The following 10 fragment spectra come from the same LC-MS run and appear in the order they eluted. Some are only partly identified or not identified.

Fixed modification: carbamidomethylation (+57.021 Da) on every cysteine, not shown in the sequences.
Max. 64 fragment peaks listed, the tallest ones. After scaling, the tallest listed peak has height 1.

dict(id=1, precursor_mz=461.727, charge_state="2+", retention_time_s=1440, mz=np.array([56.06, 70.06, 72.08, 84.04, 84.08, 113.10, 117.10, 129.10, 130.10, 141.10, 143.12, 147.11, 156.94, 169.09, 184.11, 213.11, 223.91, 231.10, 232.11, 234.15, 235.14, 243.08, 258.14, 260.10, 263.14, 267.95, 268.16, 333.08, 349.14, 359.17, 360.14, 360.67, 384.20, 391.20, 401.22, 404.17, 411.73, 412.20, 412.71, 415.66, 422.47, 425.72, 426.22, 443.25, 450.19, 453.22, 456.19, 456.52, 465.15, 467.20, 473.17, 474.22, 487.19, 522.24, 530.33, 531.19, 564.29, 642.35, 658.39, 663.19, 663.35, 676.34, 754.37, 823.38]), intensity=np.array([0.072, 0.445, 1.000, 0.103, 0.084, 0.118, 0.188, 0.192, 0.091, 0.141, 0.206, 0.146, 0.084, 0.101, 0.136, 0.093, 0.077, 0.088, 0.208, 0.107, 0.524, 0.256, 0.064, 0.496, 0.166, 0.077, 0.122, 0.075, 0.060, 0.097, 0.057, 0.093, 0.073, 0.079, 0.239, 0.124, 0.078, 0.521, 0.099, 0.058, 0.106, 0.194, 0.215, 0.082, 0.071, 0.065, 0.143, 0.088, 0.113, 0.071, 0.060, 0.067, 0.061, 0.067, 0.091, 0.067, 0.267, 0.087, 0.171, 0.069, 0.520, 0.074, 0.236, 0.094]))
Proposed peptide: VCVYPER 85%
Interpreted peaks: 70.06 is imm P, 72.08 is imm V, 232.11 is a2+, 260.10 is b2+, 359.17 is b3+, 401.22 is y3+, 412.20 is y6++, 522.24 is b4+, 564.29 is y4+, 663.35 is y5+, 823.38 is y6+

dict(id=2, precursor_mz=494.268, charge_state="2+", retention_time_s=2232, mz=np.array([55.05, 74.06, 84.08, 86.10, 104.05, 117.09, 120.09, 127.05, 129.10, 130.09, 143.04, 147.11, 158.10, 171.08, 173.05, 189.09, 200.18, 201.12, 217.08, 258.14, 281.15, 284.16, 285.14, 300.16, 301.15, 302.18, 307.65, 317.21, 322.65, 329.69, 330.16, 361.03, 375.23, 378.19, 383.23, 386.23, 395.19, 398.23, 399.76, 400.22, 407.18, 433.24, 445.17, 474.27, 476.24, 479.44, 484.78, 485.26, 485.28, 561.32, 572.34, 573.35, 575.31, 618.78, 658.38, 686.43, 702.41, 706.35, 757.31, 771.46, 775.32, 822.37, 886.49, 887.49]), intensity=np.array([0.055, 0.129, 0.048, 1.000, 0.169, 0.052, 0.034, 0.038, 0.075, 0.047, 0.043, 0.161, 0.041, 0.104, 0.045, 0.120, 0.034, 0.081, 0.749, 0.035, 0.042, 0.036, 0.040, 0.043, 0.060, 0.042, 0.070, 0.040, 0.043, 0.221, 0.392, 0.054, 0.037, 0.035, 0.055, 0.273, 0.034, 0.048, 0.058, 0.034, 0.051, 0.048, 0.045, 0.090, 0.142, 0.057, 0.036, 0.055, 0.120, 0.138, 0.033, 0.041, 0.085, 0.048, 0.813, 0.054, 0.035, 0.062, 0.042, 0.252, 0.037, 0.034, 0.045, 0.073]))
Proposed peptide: TDLPSVVEK 90%
Interpreted peaks: 74.06 is a1+, 86.10 is imm L/I, 130.09 is y1-NH3+, 147.11 is y1+, 189.09 is a2+, 217.08 is b2+, 258.14 is y2-H2O+, 329.69 is y6++, 330.16 is b3+, 375.23 is y3+, 386.23 is y7++, 485.26 is parent-H2O++, 561.32 is y5+, 658.38 is y6+, 771.46 is y7+, 886.49 is y8+

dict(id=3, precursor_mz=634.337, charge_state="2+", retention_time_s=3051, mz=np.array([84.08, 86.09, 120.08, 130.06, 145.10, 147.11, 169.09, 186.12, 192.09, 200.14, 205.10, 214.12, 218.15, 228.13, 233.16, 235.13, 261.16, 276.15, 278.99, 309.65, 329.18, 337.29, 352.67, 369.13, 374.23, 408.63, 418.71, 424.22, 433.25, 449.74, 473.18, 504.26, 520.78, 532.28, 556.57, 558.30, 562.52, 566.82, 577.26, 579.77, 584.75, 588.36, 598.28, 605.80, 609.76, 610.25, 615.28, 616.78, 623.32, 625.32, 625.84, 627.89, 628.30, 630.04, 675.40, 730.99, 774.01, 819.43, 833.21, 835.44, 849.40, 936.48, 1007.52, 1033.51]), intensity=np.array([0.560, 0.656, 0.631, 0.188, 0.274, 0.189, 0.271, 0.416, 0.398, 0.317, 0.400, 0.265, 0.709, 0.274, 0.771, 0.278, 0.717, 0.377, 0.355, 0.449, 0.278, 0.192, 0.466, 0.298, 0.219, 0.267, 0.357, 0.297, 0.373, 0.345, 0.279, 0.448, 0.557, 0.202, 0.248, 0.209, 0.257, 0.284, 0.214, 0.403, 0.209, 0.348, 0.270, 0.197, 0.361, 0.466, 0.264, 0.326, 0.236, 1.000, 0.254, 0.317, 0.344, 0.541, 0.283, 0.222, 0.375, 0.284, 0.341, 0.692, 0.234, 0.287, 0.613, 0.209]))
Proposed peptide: FLATCSLTGVAK 99%
Interpreted peaks: 86.09 is imm L/I, 120.08 is imm F, 200.14 is y2-H2O+, 218.15 is y2+, 233.16 is a2+, 261.16 is b2+, 374.23 is y4+, 433.25 is b4+, 504.26 is y10++, 588.36 is y6+, 625.32 is parent-H2O++, 675.40 is y7+, 835.44 is y8+, 936.48 is y9+, 1007.52 is y10+

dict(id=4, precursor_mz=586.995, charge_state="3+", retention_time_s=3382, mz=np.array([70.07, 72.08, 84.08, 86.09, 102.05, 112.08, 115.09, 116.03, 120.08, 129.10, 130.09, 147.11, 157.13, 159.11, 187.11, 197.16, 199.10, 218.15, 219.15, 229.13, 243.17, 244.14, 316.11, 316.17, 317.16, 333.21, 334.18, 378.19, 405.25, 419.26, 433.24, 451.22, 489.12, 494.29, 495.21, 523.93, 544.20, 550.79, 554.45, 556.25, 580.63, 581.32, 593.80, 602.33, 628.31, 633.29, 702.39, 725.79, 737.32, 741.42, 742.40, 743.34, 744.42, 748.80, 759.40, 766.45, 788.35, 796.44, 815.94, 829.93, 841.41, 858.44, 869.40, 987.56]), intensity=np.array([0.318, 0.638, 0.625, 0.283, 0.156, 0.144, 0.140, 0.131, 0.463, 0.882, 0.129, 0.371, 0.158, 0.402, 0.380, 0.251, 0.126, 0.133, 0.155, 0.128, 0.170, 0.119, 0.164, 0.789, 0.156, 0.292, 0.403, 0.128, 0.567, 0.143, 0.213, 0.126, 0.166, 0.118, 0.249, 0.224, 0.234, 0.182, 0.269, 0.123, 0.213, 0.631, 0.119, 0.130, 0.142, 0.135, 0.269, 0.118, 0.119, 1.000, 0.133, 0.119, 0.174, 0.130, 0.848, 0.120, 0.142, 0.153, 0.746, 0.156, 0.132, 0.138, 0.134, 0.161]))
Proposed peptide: KIDAARPIGEVFESVK 90%
Interpreted peaks: 70.07 is imm P, 72.08 is imm V, 84.08 is imm K-NH3, 86.09 is imm L/I, 102.05 is imm E, 120.08 is imm F, 129.10 is y1-H2O+, 130.09 is y1-NH3+, 147.11 is y1+, 333.21 is y3+, 581.32 is parent-NH3+++, 759.40 is y14++, 815.94 is y15++

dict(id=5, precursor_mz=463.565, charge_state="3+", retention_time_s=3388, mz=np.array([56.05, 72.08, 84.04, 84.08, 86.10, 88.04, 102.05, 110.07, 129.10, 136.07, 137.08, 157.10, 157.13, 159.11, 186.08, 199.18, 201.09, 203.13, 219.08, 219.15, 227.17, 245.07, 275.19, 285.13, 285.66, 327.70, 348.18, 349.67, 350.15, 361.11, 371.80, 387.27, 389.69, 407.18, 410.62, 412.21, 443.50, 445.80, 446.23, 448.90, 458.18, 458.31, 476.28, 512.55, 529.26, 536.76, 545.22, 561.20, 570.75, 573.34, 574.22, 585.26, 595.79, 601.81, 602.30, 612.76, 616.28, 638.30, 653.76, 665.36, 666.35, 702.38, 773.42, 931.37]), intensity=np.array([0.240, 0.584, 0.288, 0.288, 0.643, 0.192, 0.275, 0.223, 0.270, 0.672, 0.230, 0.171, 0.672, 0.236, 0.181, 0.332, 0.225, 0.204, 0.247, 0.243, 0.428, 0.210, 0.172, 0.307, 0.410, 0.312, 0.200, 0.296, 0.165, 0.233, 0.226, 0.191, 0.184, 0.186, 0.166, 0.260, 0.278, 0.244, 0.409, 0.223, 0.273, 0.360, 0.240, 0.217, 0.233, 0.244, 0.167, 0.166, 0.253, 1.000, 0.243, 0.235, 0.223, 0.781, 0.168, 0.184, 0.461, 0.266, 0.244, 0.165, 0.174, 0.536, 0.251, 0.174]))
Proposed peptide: ALDMNAAEDAIVR 90%
Interpreted peaks: 72.08 is imm V, 84.04 is imm E-H2O, 86.10 is imm L/I, 88.04 is imm D, 157.13 is a2+, 387.27 is y3+, 458.31 is y4+, 536.76 is y10-NH3++, 573.34 is y5+, 616.28 is b6+, 702.38 is y6+, 773.42 is y7+, 931.37 is b9+

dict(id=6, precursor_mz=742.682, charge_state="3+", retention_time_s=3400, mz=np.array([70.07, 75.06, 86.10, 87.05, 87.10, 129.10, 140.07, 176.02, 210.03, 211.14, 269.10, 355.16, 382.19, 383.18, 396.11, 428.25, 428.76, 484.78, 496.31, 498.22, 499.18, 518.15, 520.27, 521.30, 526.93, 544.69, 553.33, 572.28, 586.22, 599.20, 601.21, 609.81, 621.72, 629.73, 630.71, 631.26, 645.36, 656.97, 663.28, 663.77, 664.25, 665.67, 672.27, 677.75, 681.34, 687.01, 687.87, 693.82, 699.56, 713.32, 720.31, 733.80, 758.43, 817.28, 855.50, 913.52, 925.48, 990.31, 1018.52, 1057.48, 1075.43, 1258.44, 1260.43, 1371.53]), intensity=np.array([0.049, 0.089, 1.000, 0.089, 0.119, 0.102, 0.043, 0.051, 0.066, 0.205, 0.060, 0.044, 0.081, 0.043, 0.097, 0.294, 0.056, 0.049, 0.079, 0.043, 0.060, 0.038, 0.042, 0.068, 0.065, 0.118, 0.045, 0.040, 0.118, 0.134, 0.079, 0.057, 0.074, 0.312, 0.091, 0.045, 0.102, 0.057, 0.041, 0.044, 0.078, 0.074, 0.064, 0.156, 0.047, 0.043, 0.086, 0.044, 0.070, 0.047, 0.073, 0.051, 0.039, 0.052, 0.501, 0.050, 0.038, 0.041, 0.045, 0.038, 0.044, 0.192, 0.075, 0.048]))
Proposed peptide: HMIEDDCADNGIPLPNVTSK 90%
Interpreted peaks: 70.07 is imm P, 86.10 is imm L/I, 87.10 is imm L/I 13C, 129.10 is y1-H2O+, 211.14 is int IP, 269.10 is b2+, 382.19 is b3+, 428.25 is y8++, 601.21 is b10++, 629.73 is b11++, 645.36 is y6+, 677.75 is b12-NH3++, 758.43 is y7+, 855.50 is y8+, 1258.44 is b11+, 1371.53 is b12+

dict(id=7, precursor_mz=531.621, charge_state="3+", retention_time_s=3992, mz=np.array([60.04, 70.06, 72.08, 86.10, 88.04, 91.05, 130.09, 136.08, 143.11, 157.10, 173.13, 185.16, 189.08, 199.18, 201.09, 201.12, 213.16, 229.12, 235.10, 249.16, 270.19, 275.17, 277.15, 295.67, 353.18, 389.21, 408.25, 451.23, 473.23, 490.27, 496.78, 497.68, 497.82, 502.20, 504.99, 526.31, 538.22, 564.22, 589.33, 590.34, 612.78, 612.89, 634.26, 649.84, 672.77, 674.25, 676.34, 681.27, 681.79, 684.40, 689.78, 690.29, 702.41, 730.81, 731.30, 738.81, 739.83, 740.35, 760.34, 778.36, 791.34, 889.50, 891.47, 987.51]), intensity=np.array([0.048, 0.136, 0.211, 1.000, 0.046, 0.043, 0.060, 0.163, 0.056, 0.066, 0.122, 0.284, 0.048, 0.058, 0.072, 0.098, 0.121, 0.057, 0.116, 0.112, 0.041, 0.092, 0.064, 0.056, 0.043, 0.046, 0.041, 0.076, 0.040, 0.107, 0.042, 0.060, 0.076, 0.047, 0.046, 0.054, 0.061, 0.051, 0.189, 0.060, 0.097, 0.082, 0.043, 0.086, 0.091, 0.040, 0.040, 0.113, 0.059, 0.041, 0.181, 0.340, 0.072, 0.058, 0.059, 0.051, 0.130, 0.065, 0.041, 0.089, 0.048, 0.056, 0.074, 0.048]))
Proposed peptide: YLDLDTGIIVTNQK 99%
Interpreted peaks: 72.08 is imm V, 86.10 is imm L/I, 130.09 is y1-NH3+, 136.08 is imm Y, 249.16 is a2+, 275.17 is y2+, 277.15 is b2+, 389.21 is y3+, 408.25 is y7++, 473.23 is y4-NH3+, 490.27 is y4+, 589.33 is y5+, 649.84 is y12-H2O++, 684.40 is y6-H2O+, 702.41 is y6+, 760.34 is b7-H2O+, 778.36 is b7+

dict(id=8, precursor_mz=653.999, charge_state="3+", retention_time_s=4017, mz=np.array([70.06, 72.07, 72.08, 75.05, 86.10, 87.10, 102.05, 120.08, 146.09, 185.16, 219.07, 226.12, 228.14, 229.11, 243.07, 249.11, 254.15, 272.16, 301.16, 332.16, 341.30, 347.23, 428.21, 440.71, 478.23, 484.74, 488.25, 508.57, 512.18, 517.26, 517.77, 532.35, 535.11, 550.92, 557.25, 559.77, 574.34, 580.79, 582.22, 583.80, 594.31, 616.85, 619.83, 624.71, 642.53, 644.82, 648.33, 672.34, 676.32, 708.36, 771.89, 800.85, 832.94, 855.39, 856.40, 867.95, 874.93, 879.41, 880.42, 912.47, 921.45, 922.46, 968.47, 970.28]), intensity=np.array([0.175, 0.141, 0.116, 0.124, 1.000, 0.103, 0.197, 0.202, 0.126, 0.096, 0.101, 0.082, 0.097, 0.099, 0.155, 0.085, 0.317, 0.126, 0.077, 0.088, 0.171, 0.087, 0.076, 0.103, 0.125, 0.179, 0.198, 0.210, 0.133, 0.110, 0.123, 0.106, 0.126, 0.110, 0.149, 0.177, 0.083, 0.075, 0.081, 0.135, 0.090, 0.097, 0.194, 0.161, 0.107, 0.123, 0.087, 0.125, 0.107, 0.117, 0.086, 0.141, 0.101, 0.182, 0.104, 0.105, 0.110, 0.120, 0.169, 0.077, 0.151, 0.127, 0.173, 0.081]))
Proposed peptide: HLNLDFDLISDETSGKR 60%
Interpreted peaks: 86.10 is imm L/I, 87.10 is imm L/I 13C, 102.05 is imm E, 120.08 is imm F, 484.74 is b8++, 855.39 is b7+, 879.41 is y8+, 968.47 is b8+

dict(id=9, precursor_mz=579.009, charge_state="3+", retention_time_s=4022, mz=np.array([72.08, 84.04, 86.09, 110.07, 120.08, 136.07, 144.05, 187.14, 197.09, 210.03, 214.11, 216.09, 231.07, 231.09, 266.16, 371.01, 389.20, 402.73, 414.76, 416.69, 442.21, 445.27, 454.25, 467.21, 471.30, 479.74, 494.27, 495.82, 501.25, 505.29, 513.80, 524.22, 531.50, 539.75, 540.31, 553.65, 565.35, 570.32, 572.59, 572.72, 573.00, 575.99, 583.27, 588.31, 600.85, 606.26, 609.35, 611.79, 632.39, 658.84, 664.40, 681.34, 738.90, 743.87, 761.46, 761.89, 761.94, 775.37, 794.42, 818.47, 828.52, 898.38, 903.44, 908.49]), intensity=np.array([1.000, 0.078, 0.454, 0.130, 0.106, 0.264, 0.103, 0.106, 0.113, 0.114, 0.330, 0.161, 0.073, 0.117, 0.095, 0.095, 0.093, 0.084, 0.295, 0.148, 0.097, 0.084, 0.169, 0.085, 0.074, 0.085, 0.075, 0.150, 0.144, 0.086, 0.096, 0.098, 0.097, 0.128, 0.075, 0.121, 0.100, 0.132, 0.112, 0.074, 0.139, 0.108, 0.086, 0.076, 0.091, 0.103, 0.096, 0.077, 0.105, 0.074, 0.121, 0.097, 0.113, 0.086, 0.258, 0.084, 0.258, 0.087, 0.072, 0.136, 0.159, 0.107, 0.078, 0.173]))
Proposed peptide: VNTQTHLLPVLATSIK 90%
Interpreted peaks: 72.08 is imm V, 84.04 is imm Q-NH3, 86.09 is imm L/I, 197.09 is b2-NH3+, 214.11 is b2+, 216.09 is int NT, 389.20 is b7-NH3++, 414.76 is y8++, 454.25 is b8++, 471.30 is y9++, 494.27 is b9-NH3++, 573.00 is parent-H2O+++, 632.39 is y6+, 681.34 is b6+, 761.46 is y14++, 794.42 is b7+, 818.47 is y15++, 828.52 is y8+

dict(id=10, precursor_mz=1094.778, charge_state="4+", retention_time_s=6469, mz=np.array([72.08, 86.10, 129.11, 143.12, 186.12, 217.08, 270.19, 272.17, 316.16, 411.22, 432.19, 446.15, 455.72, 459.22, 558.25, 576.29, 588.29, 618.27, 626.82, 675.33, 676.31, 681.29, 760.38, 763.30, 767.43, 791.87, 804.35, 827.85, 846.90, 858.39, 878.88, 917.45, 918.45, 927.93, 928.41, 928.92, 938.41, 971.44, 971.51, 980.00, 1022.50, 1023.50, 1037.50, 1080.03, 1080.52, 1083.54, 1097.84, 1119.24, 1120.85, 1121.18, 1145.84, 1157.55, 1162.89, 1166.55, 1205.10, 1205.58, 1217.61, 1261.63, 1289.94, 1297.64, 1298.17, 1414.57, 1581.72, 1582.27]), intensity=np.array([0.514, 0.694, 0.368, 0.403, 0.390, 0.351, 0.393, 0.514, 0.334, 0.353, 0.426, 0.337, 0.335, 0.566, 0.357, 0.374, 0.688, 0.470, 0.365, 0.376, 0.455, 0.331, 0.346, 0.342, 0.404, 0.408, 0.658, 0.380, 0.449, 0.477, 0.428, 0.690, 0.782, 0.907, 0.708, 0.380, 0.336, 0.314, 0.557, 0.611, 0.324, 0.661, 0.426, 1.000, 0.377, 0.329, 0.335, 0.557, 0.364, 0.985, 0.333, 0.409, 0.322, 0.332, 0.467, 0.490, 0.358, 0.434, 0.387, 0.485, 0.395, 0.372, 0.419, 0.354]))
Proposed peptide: LIHSNDEEVLTDACWALSYLSDGTNDKIQAVIESGVCPR 90%
Interpreted peaks: 72.08 is imm V, 86.10 is imm L/I, 272.17 is y2+, 432.19 is y3+, 446.15 is int SNDE, 459.22 is y8++, 588.29 is y5+, 675.33 is y6+, 804.35 is y7+, 917.45 is y8+, 918.45 is y8+ 13C, 927.93 is b16++, 938.41 is b8+, 980.00 is y18++, 1023.50 is y19++, 1037.50 is b9+, 1080.03 is y20++, 1120.85 is b30+++, 1121.18 is b30+++ 13C, 1157.55 is b20-NH3++, 1205.10 is y22++, 1261.63 is y23++

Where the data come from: Species of origin: Morus alba. Sample conditions: material: suspension culture cells; extract: total protein, phenol extraction, tryptic digest; treatment: control (unelicited); time: 72 h. Proteolytic enzyme: trypsin. MS2 spectra: CID, acquired on 6550 iFunnel Q-TOF LC/MS.